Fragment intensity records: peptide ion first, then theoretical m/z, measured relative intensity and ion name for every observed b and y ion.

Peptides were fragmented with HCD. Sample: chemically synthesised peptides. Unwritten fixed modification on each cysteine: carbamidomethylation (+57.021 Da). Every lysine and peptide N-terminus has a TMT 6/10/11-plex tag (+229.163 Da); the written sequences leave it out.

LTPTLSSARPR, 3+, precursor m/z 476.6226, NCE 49
• 175.119 → 21.00 (y(1))
• 250.159 → 3.00 (y(4)^2+)
• 272.172 → 26.00 (y(2))
• 293.675 → 2.00 (y(5)^2+)
• 337.191 → 2.00 (y(6)^2+)
• 343.254 → 64.01 (b(1))
• 444.302 → 100.00 (b(2))
• 492.783 → 5.00 (y(9)^2+)
• 541.355 → 2.00 (b(3))
• 586.342 → 4.00 (y(5))
• 642.402 → 18.01 (b(4))
• 673.374 → 11.00 (y(6))
• 786.458 → 3.00 (y(7))
• 887.506 → 2.00 (y(8))
• 984.559 → 2.00 (y(9))

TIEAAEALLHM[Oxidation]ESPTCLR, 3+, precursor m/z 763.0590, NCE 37
• 175.119 → 25.00 (y(1))
• 288.203 → 7.00 (y(2))
• 331.218 → 8.00 (b(1))
• 444.302 → 9.00 (b(2))
• 448.234 → 3.00 (y(3))
• 549.281 → 2.00 (y(4))
• 573.345 → 18.99 (b(3))
• 573.755 → 15.00 (y(9)^2+)
• 630.297 → 3.00 (y(10)^2+)
• 639.866 → 15.00 (b(10)^2+)
• 644.382 → 30.00 (b(4))
• 646.334 → 25.00 (y(5))
• 713.384 → 11.00 (b(11)^2+)
• 715.419 → 43.99 (b(5))
• 733.366 → 37.01 (y(6))
• 777.905 → 4.00 (b(12)^2+)
• 821.421 → 4.00 (b(13)^2+)
• 844.461 → 60.01 (b(6))
• 862.409 → 50.00 (y(7))
• 915.498 → 100.00 (b(7))
• 920.472 → 2.00 (b(15)^2+)
• 1009.444 → 17.00 (y(8))
• 1028.583 → 66.02 (b(8))
• 1141.667 → 32.01 (b(9))
• 1146.503 → 10.00 (y(9))
• 1259.587 → 4.00 (y(10))

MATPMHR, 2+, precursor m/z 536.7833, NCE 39
• 175.119 → 100.00 (y(1))
• 312.178 → 3.85 (y(2))
• 361.211 → 23.07 (b(1))
• 432.248 → 19.23 (b(2))
• 533.295 → 46.14 (b(3))
• 540.271 → 11.54 (y(4))
• 712.356 → 26.93 (y(6))
• 761.389 → 50.00 (b(5))
• 898.448 → 11.54 (b(6))

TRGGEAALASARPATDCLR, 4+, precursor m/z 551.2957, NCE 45
• 175.119 → 100.00 (y(1))
• 244.163 → 7.00 (b(2)^2+)
• 288.203 → 9.00 (y(2))
• 331.218 → 8.00 (b(1))
• 365.706 → 31.01 (b(5)^2+)
• 401.224 → 27.00 (b(6)^2+)
• 416.703 → 4.00 (y(7)^2+)
• 436.743 → 62.01 (b(7)^2+)
• 448.234 → 52.00 (y(3))
• 457.595 → 6.00 (b(12)^3+)
• 487.319 → 6.00 (b(2))
• 493.285 → 62.01 (b(8)^2+)
• 528.804 → 41.99 (b(9)^2+)
• 547.307 → 4.00 (b(15)^3+)
• 572.320 → 25.00 (b(10)^2+)
• 573.788 → 11.00 (y(10)^2+)
• 585.650 → 29.00 (b(16)^3+)
• 601.362 → 6.00 (b(4))
• 609.306 → 23.00 (y(11)^2+)
• 664.308 → 18.01 (y(5))
• 665.848 → 14.00 (y(12)^2+)
• 701.367 → 14.00 (y(13)^2+)
• 730.405 → 8.00 (b(5))
• 735.345 → 18.01 (y(6))
• 736.886 → 10.00 (y(14)^2+)
• 801.442 → 13.00 (b(6))
• 832.398 → 77.98 (y(7))
• 858.428 → 11.00 (y(17)^2+)
• 872.479 → 30.00 (b(7))
• 877.971 → 7.00 (b(16)^2+)
• 985.563 → 8.00 (b(8))

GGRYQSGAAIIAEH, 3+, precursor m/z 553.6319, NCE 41
• 156.077 → 97.02 (y(1))
• 250.661 → 1.00 (b(3)^2+)
• 285.119 → 7.00 (y(2))
• 356.156 → 6.00 (y(3))
• 396.222 → 2.00 (b(5)^2+)
• 439.738 → 1.00 (b(6)^2+)
• 468.248 → 5.00 (b(7)^2+)
• 469.241 → 2.00 (y(4))
• 500.314 → 1.00 (b(3))
• 503.767 → 31.01 (b(8)^2+)
• 539.286 → 100.00 (b(9)^2+)
• 582.325 → 16.00 (y(5))
• 595.828 → 75.98 (b(10)^2+)
• 652.370 → 22.00 (b(11)^2+)
• 653.362 → 6.00 (y(6))
• 663.378 → 2.00 (b(4))
• 687.888 → 8.00 (b(12)^2+)
• 752.409 → 3.00 (b(13)^2+)
• 1006.527 → 3.00 (b(8))
• 1077.564 → 17.00 (b(9))
• 1190.648 → 9.00 (b(10))